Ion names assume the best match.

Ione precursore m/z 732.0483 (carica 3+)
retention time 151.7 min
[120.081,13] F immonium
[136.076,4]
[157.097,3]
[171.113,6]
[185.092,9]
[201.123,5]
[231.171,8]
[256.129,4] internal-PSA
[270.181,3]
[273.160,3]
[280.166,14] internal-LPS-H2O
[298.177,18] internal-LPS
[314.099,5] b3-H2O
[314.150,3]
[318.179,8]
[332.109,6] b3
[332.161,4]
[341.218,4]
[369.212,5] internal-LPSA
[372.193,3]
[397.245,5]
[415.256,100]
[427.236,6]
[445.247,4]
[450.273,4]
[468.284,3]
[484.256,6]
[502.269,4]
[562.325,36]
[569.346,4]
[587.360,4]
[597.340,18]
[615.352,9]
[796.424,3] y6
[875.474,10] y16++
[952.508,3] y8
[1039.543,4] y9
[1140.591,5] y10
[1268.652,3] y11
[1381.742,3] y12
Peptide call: ESDLPSAILQTSGVSEFTK[+57.0215]K
Estimated confidence: 30%

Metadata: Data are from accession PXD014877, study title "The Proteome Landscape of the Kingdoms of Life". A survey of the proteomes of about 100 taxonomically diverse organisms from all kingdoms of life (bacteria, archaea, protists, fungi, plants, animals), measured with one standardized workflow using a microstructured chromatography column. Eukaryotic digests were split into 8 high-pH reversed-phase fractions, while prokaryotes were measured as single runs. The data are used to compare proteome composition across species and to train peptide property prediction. Sample conditions: organism: Gallus gallus; fraction: high-pH fraction 7. Digestion was done with trypsin. Acquisition details: instrument Q Exactive, fragmentation HCD.